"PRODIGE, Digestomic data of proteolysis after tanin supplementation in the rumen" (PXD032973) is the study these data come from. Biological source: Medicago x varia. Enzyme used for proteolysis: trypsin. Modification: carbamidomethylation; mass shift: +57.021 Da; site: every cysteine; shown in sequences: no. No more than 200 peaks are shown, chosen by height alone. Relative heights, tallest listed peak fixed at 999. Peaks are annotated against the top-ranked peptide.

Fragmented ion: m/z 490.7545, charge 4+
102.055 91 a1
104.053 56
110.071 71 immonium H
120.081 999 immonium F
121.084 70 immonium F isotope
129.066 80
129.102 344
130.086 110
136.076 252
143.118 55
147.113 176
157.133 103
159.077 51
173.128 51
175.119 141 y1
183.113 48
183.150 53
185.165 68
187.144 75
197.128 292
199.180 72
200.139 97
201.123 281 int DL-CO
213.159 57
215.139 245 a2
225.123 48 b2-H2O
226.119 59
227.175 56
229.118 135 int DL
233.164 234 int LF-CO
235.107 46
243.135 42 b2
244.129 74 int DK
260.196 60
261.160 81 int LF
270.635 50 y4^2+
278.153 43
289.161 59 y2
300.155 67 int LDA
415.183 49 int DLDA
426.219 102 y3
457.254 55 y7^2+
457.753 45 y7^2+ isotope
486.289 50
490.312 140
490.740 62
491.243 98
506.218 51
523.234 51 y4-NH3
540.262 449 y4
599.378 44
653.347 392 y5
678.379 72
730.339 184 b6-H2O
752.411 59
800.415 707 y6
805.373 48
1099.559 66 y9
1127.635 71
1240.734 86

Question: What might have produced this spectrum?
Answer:
1. ELFDKDLDAIFINHNR: 99%